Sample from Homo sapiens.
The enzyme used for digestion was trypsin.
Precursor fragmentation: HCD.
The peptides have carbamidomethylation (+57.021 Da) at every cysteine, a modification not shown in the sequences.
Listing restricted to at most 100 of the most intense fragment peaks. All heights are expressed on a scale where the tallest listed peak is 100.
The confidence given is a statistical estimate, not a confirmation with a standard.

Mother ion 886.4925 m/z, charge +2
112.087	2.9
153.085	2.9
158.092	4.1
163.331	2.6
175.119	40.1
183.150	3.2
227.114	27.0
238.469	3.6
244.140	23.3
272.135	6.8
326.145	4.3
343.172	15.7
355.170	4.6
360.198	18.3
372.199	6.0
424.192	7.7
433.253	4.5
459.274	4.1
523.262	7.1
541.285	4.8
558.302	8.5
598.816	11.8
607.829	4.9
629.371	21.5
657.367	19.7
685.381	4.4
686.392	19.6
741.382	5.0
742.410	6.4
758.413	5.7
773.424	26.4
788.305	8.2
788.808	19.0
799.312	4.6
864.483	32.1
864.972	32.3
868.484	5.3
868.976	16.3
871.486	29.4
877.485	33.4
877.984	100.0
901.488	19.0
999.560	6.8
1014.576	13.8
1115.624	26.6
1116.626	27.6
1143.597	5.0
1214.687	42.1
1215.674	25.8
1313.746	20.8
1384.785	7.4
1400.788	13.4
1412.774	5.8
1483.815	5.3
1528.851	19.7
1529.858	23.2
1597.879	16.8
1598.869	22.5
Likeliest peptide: SRQSVVTLQGSAVVANR
P(correct): 99%
PTMs: none; Formula: C73H130N26O25; Calculated monoisotopic mass: 1770.9700 Da; Error: +0.2 ppm; Intensity explained: 77%; Bonds covered: 14 of 16; Precursor neutral mass: 1770.970 Da; Order taken from the database: S1-R2, G10-S11
Fragment matches: 112.087 -> imm R-NH3, 158.092 -> y1-NH3, 175.119 -> y1, 227.114 -> b2-NH3, 244.140 -> b2, 272.135 -> y2-NH3, 343.172 -> y3-NH3, 355.170 -> b3-NH3, 360.198 -> y3, 372.199 -> b3, 459.274 -> y4, 558.302 -> b5, 598.816 -> b12-H2O++, 607.829 -> b12++, 629.371 -> y6, 657.367 -> b6, 741.382 -> b7-NH3, 742.410 -> b15++, 758.413 -> b7, 773.424 -> y8, 871.486 -> b8, 877.485 -> prec-H2O++, 877.984 -> prec-NH3++, 901.488 -> y9, 999.560 -> b9, 1014.576 -> y10, 1115.624 -> y11, 1116.626 -> y11 iso1, 1143.597 -> b11, 1214.687 -> y12, 1313.746 -> y13, 1384.785 -> a14, 1400.788 -> y14, 1412.774 -> b14, 1483.815 -> b15, 1528.851 -> y15, 1529.858 -> y15 iso1, 1597.879 -> b16, 1598.869 -> b16 iso1